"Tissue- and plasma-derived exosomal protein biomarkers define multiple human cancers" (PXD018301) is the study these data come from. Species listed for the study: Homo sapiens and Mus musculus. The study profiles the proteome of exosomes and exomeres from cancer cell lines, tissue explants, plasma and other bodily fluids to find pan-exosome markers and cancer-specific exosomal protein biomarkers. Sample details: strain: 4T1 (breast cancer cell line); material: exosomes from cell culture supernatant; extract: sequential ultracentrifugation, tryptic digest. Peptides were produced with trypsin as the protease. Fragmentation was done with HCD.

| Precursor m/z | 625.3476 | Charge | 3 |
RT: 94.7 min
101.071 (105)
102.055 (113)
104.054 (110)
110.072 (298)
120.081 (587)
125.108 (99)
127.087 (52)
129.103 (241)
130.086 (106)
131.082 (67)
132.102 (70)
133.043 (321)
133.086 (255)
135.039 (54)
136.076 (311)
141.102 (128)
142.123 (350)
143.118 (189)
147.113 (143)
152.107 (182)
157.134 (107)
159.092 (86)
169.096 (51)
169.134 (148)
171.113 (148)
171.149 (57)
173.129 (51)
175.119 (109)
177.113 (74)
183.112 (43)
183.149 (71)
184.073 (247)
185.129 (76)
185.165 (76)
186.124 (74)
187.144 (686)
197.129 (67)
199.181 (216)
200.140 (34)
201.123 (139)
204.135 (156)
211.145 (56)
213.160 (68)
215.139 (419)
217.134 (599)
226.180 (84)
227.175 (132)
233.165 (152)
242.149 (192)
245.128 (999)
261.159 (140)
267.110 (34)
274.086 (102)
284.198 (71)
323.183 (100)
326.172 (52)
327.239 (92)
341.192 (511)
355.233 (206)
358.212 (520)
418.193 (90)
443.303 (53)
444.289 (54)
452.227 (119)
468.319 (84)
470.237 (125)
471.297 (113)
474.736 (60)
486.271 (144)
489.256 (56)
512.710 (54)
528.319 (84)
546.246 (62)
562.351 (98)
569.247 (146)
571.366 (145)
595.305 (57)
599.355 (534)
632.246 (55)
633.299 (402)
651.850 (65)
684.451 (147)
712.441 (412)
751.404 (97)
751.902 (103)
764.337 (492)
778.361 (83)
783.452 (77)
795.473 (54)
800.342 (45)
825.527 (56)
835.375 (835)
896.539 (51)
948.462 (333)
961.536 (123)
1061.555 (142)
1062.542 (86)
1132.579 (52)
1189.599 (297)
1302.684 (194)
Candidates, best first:
#1 LTPFILGALIAMYEH[Carbamidomethyl]K | 75%
#2 anything else | 25%
Neutral mass: 1873.021 Da
Annotation: {"147.113": "y(1)", "341.192": "y(2)", "470.237": "y(3)", "633.299": "y(4)", "764.337": "y(5)", "835.375": "y(6)", "418.193": "y(6)^2", "948.462": "y(7)", "474.736": "y(7)^2", "1061.555": "y(8)", "1132.579": "y(9)", "1189.599": "y(10)", "595.305": "y(10)^2", "1302.684": "y(11)", "651.850": "y(11)^2", "215.139": "b(2)", "129.103": "y(1)-H2O", "130.086": "y(1)-NH3", "323.183": "y(2)-H2O", "452.227": "y(3)-H2O", "197.129": "b(2)-H2O", "795.473": "b(8)-H2O", "187.144": "a(2)", "284.198": "a(3)", "242.149": "int LGA", "355.233": "int ILGA", "358.212": "int PFI", "471.297": "int PFIL", "528.319": "int PFILG", "599.355": "int PFILGA", "102.055": "immonium E", "104.054": "immonium M", "110.072": "immonium H", "120.081": "immonium F", "136.076": "immonium Y"}